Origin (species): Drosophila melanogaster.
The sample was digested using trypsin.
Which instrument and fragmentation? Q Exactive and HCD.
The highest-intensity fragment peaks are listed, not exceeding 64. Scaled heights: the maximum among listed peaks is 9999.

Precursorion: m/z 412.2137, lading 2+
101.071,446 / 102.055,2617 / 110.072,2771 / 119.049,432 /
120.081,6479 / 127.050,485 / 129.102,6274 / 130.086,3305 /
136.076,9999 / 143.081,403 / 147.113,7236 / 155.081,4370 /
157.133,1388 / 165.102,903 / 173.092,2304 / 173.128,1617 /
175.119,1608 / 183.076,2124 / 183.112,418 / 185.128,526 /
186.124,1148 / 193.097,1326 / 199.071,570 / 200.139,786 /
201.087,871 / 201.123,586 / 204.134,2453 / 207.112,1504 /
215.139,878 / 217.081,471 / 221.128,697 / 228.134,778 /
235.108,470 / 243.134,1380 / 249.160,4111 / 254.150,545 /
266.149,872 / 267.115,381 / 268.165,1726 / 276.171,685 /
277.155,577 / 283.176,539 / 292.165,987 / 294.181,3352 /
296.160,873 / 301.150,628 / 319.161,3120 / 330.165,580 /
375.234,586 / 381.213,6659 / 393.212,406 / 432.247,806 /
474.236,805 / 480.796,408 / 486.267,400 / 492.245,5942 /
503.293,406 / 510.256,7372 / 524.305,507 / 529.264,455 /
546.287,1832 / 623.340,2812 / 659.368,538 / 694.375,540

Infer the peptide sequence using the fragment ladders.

Given a precursor m/z of 412.2137 and a charge of 2+, the neutral mass equals 822.413 Da.

Start at 19.018 (water plus a proton) and follow the y series from the C-terminus:
y1 147.113: +128.095 = K
y2 294.181: +147.068 = F
y3 381.213: +87.032 = S
y4 510.256: +129.043 = E
y5 623.340: +113.084 = L/I
y6 694.375: +71.035 = A
Subtracting the last y ion from MH+: 129.05 = E

Matched to EAIESFK, 822.412 Da calc. The masses do not tell L from I, so that choice is not read from the ladders.

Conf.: 99%
Annotation:
- 147.11: y1
- 294.18: y2
- 381.21: y3
- 510.26: y4
- 623.34: y5
- 694.38: y6
- 201.09: b2
- 129.10: y1-H2O
- 130.09: y1-NH3
- 276.17: y2-H2O
- 277.16: y2-NH3
- 492.25: y4-H2O
- 183.08: b2-H2O
- 296.16: b3-H2O
- 102.06: a1
- 173.09: a2
- 157.13: int(AI-CO)
- 185.13: int(AI)
- 199.07: int(ES-H2O)
- 207.11: int(SF-CO)
- 215.14: int(IE-CO)
- 217.08: int(ES)
- 235.11: int(SF)
- 243.13: int(IE)
- 330.17: int(IES)
- 120.08: imm(F)